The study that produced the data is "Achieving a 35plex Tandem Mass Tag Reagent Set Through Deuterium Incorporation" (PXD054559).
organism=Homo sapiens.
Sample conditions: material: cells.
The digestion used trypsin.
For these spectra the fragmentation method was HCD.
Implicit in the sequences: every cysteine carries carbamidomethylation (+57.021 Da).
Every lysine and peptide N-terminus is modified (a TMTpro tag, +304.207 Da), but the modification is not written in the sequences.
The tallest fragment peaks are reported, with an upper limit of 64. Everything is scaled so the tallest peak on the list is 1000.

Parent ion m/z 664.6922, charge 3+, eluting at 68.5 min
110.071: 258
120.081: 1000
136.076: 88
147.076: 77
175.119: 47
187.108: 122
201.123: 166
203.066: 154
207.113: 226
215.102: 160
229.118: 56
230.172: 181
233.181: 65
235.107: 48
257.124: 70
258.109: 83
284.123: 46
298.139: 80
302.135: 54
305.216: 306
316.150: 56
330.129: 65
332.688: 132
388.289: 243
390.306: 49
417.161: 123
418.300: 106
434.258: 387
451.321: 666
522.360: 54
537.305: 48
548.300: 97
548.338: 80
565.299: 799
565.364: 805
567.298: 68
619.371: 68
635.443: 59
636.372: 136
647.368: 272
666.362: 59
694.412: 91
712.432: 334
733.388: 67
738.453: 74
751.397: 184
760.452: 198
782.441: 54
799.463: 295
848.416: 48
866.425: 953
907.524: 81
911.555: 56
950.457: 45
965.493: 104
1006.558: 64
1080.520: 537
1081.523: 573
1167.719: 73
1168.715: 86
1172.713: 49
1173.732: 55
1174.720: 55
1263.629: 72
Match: EMVSDVDLSFNK
Estimated confidence: confident
Modified residues: only the fixed ones | Formula: C75[13C]14H144N16[15N]4O28S | Theoretical neutral mass: 1991.0531 Da | Error: +0.9 ppm | Explained intensity: 74% | Backbone bonds with an ion: 10 of 11 | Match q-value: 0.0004 | Protein match: Leucine-rich repeat-containing protein 40 (LRRC40, Q9H9A6) | Neutral mass: 1991.055 Da | Order taken from the database: V3-S4
Peak labels:
110.071: 258 "?"
120.081: 1000 "immonium F"
136.076: 88 "?"
147.076: 77 "?"
175.119: 47 "?"
187.108: 122 "int. VS"
201.123: 166 "int. LS"
203.066: 154 "int. SD"
207.113: 226 "int. SF-CO"
215.102: 160 "int. DV"
229.118: 56 "int. DL"
230.172: 181 "?"
233.181: 65 "?"
235.107: 48 "int. SF"
257.124: 70 "?"
258.109: 83 "?"
284.123: 46 "int. VSD-H2O"
298.139: 80 "int. DLS-H2O"
302.135: 54 "int. VSD"
305.216: 306 "whole tag"
316.150: 56 "int. DLS"
330.129: 65 "int. DVD"
332.688: 132 "?"
388.289: 243 "?"
390.306: 49 "?"
417.161: 123 "int. SDVD"
418.300: 106 "?"
434.258: 387 "b1"
451.321: 666 "y1"
522.360: 54 "?"
537.305: 48 "a2"
548.300: 97 "?"
548.338: 80 "y2-NH3"
565.299: 799 "b2"
565.364: 805 "y2"
567.298: 68 "?"
619.371: 68 "?"
635.443: 59 "?"
636.372: 136 "a3"
647.368: 272 "?"
666.362: 59 "?"
694.412: 91 "?"
712.432: 334 "y3"
733.388: 67 "b4-H2O"
738.453: 74 "?"
751.397: 184 "b4"
760.452: 198 "?"
782.441: 54 "y4-NH3"
799.463: 295 "y4"
848.416: 48 "b5-H2O"
866.425: 953 "b5"
907.524: 81 "?"
911.555: 56 "?"
950.457: 45 "?"
965.493: 104 "b6"
1006.558: 64 "?"
1080.520: 537 "b7"
1081.523: 573 "b7 isotope"
1167.719: 73 "?"
1168.715: 86 "?"
1172.713: 49 "?"
1173.732: 55 "?"
1174.720: 55 "?"
1263.629: 72 "?"